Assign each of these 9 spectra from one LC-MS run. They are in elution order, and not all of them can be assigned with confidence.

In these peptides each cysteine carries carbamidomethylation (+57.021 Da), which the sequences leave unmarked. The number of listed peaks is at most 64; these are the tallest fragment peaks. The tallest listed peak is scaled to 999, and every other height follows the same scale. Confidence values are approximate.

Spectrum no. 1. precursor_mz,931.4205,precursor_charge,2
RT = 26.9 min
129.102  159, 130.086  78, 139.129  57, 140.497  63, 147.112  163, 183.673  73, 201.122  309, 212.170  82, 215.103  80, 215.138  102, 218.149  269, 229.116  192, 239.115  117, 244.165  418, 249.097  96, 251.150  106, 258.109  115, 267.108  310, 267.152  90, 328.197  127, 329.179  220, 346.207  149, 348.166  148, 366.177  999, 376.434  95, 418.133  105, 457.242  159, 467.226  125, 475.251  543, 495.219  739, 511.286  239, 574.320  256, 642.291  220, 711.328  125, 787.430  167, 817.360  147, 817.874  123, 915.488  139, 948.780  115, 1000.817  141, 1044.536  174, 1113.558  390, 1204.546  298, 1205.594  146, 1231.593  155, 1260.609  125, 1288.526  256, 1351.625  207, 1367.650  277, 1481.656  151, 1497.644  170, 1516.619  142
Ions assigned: none made
Assignment: unidentified

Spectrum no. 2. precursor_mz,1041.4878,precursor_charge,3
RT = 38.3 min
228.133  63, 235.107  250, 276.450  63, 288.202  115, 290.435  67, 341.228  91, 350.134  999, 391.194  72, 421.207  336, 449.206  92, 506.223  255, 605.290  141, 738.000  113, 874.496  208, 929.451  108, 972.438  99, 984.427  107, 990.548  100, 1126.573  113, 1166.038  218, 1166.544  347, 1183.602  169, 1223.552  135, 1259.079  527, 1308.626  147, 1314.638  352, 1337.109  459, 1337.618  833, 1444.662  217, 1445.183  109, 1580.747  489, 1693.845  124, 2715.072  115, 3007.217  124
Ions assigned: 350.134 b3, 1337.618 y23 2+ M+1, 1259.079 y21 2+, 1580.747 y13, 1337.109 y23 2+, 1314.638 y11, 1166.544 y19 2+ M+1, 421.207 a4, 506.223 b5, 235.107 b2, 1166.038 y19 2+, 874.496 y7, 1183.602 y10, 1308.626 y22 2+, 605.290 b6, 1223.552 y20 2+, 1693.845 y14, 1126.573 y9, 449.206 b4, 391.194 int(VQY), 228.133 int(VQ)
Assignment: YADVGVADSCVQYIHEMGHDEELSIKR with an M+1 precursor 0.99
Elemental formula: C133H205N37O46S2
Theoretical neutral mass: 3120.4281 Da
Protein's organism: Pseudoramibacter alactolyticus
Order taken from the database: Y1-A2, S9-Y13, H15-E16, H19-D20, E21-R27

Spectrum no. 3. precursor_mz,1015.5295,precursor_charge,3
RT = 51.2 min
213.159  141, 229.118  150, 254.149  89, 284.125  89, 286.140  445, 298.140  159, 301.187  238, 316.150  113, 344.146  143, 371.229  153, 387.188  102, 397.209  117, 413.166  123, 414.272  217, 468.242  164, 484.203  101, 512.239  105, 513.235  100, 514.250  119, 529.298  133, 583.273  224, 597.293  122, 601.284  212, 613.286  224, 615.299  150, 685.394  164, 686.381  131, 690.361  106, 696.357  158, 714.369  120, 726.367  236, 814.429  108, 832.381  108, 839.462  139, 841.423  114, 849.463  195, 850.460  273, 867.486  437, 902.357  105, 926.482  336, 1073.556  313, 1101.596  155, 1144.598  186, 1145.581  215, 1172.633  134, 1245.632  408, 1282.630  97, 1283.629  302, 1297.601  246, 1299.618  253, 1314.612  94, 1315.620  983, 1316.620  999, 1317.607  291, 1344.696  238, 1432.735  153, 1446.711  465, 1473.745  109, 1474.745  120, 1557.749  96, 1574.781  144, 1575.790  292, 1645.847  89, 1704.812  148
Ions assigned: 286.140 int(PST), 867.486 b8, 1245.632 y11, 926.482 y8, 1073.556 y9, 1575.790 y14 M+1, 850.460 b8-NH3, 1344.696 y12, 726.367 y6, 613.286 y5, 849.463 b8-H2O, 1144.598 y10, 298.140 y5-H2O 2+, 1574.781 y14, 839.462 y7, 1474.745 y13 M+1, 397.209 y3, 841.423 b17-NH3 2+, 1473.745 y13, 814.429 y15-H2O 2+, 690.361 b14-H2O 2+, 512.239 y4, 1557.749 y14-NH3, 1645.847 y15
Assignment: QKAHFAAIPSTSGTATEVTAFSIITDYSK with an M+2 precursor 0.90
Elemental formula: C136H212N34O45
Theoretical neutral mass: 3041.5346 Da
Protein's organism: Pseudoramibacter alactolyticus
Order taken from the database: Q1-I8, P9-T14, Y27-K29

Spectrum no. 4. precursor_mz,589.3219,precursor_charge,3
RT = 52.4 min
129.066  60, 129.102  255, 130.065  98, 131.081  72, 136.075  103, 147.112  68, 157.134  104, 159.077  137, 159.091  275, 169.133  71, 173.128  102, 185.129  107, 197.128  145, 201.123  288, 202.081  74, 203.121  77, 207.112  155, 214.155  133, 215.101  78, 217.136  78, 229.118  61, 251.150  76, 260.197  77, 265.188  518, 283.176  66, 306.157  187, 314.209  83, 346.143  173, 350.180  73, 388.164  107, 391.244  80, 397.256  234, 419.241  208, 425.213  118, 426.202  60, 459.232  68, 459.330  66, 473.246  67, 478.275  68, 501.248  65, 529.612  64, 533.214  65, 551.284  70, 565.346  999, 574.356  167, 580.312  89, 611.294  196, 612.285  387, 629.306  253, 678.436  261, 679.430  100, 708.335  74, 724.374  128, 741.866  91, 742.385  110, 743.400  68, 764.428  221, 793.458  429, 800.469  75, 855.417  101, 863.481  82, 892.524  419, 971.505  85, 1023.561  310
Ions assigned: 565.346 y5, 793.458 y7, 892.524 y8, 1023.561 y9, 201.123 int(IS), 159.091 Imm-W, 678.436 y6, 129.102 y1-H2O, 629.306 b5, 397.256 y3, 419.241 int(IPAH), 611.294 b5-H2O, 306.157 int(PAH), 346.143 int(MVD), 214.155 a2, 724.374 b6-H2O, 425.213 b4-H2O, 742.385 b6, 388.164 int(SNW), 173.128 int(IS-CO), 855.417 b7-H2O, 215.101 int(VD), 260.197 y2, 251.150 int(HL), 202.081 int(SN), 147.112 y1, 283.176 y5 2+, 501.248 int(ISNW), 229.118 int(DI), 426.202 b4-NH3
Assignment: QISNWLMVDIPAHLK with an M+1 precursor 0.99
Elemental formula: C81H129N21O21S
Theoretical neutral mass: 1763.9393 Da
Protein's organism: Pseudoramibacter alactolyticus
Order taken from the database: Q1-W5, P11-A12

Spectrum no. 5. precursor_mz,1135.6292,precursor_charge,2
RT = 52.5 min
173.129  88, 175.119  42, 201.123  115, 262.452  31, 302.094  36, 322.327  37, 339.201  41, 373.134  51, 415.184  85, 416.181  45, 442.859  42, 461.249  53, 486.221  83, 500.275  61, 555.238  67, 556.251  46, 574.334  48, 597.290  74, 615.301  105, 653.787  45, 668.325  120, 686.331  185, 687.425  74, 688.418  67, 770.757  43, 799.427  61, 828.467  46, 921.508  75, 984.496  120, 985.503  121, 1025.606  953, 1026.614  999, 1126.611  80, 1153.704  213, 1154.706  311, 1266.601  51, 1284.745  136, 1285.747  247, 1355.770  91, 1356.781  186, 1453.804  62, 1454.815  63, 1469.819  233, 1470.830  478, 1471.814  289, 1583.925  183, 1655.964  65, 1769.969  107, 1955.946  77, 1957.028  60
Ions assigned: 1026.614 y10 M+1, 1025.606 y10, 1470.830 y14 M+1, 1154.706 y11 M+1, 1285.747 y12 M+1, 1469.819 y14, 1153.704 y11, 1356.781 y13 M+1, 686.331 b7, 1284.745 y12, 985.503 b10 M+1, 984.496 b10, 668.325 b7-H2O, 201.123 b2, 615.301 b6, 1355.770 y13, 173.129 a2, 415.184 int(IDAD), 597.290 b6-H2O, 687.425 y6, 500.275 b5, 799.427 b8, 461.249 y4, 373.134 int(DADA), 574.334 y5, 175.119 y1, 339.201 int(PGAI)
Assignment: SLIDADAINAMKPGAILINTAR with an M+2 precursor 0.99
Elemental formula: C98H170N28O31S
Theoretical neutral mass: 2267.2308 Da
Protein's organism: Pseudoramibacter alactolyticus
Order taken from the database: S1-L2, I3-A5, P13-I16, N19-A21

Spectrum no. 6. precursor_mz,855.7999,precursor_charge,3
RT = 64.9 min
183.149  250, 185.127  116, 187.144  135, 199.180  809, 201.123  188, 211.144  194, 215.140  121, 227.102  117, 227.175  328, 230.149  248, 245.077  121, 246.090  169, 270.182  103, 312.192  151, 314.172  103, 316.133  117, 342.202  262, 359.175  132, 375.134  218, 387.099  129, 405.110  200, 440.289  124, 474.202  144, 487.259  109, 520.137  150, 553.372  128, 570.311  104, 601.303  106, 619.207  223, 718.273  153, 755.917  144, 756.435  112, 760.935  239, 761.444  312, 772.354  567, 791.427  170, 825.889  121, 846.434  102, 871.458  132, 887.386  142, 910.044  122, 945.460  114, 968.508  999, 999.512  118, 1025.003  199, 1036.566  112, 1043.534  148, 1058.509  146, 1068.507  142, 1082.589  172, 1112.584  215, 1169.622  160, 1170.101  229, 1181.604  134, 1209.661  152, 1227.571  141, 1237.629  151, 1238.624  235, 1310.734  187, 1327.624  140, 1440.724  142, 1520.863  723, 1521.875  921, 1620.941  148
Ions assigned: 968.508 y8, 1521.875 y13 M+1, 199.180 a2, 1520.863 y13, 227.175 b2, 761.444 y13 2+ M+1, 342.202 b3, 760.935 y13 2+, 375.134 int(CDV), 405.110 int(DEC), 201.123 y2-NH3, 1310.734 y11, 312.192 int(PIT), 520.137 int(DECD), 474.202 int(CDVV), 871.458 y7, 387.099 int(DEC-H2O), 553.372 int(PITKI), 440.289 int(PITK), 314.172 int(DVV)
Assignment: LLDECDVVVPITKIPEFLTYAK with an M+2 precursor 0.90
Elemental formula: C119H191N25O35S
Theoretical neutral mass: 2562.3655 Da
Protein's organism: Pseudoramibacter alactolyticus
Order taken from the database: E4-V9, P10-I11, T12-I14, E16-K22

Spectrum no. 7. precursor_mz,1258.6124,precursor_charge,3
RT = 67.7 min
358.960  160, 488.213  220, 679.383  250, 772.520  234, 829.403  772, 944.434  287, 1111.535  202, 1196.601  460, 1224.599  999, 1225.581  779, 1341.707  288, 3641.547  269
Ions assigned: 1224.599 b11, 829.403 y7, 1196.601 a11, 944.434 y8, 488.213 int(PGFAD), 1111.535 b10
Assignment: TASYADRFQAIPGFADYVQDNTGLILDPYFSSTK with an M+2 precursor 0.50 or TASYADRFQAIPGFADYVQDN[+0.9840]TGLILDPYFSSTK with an M+1 precursor 0.05 or none of these 0.45
Either deamidation, or the instrument picked a heavier isotope.

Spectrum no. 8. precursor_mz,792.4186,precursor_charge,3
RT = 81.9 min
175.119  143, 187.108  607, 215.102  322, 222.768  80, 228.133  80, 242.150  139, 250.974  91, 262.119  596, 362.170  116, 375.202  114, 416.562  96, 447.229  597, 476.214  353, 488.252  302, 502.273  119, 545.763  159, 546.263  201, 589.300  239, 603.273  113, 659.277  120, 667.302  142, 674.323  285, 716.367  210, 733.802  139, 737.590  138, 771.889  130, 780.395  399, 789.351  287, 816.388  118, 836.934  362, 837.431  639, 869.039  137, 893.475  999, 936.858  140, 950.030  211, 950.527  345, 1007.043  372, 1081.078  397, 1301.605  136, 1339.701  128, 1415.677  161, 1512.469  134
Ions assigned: 893.475 y16 2+, 837.431 y15 2+ M+1, 187.108 a2, 447.229 y4, 262.119 int(FN), 780.395 y14 2+, 1007.043 y18 2+, 836.934 y15 2+, 476.214 b4, 950.527 y17 2+ M+1, 215.102 b2, 488.252 y9 2+, 589.300 b5, 950.030 y17 2+, 716.367 y13 2+, 546.263 y10 2+ M+1, 545.763 y10 2+, 175.119 y1, 242.150 int(LQ), 1301.605 y12-NH3, 771.889 y14-NH3 2+, 362.170 b3, 375.202 int(FNI), 603.273 y11 2+, 228.133 int(NI)
Assignment: DVFNILLQILDDGRVTDSQGR with an M+1 precursor 0.99
Elemental formula: C102H168N30O35
Theoretical neutral mass: 2373.2288 Da
Protein's organism: Pseudoramibacter alactolyticus
Order taken from the database: D1-V2, G13-D17, S18-G20

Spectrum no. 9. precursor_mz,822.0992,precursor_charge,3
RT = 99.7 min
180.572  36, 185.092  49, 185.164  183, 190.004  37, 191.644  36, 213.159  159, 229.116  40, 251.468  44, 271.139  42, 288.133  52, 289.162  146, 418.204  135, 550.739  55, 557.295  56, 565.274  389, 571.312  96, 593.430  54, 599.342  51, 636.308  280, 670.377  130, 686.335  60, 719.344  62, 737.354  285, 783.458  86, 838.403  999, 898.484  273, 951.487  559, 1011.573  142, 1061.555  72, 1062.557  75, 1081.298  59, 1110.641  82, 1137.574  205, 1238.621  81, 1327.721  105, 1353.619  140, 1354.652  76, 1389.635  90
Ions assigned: 838.403 y8, 951.487 y9, 565.274 y5, 737.354 y7, 636.308 y6, 898.484 b9, 1137.574 y10, 185.164 a2, 213.159 b2, 289.162 y3, 1011.573 b10, 418.204 y4, 670.377 b7, 783.458 b8, 1110.641 b11, 1238.621 y11, 719.344 y7-H2O, 288.133 int(TW), 599.342 b6, 229.116 int(LD)
Assignment: IVGDTLALDIVDTWLTTAFEGGR with an M+1 precursor 0.99
Elemental formula: C111H175N27O36
Theoretical neutral mass: 2462.2693 Da
Protein's organism: Pseudoramibacter alactolyticus
Order taken from the database: I1-V2, G3-L6, G21-R23

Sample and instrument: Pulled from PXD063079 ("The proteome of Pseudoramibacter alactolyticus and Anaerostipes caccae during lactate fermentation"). The study covers Anaerostipes caccae and Pseudoramibacter alactolyticus. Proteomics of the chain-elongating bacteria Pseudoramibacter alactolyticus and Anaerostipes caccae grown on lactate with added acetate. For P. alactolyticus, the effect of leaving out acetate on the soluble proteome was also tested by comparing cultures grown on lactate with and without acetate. Mid-exponential cell pellets lysed by bead beating in deoxycholate/B-PER, TCA precipitation, reduction/alkylation, trypsin digestion, C18 tip cleanup; label-free nanoLC-MS/MS on Q Exactive, C18, positive mode, Top10 DDA. The digesting enzyme was trypsin. Fragmentation by HCD; spectra measured on Q Exactive.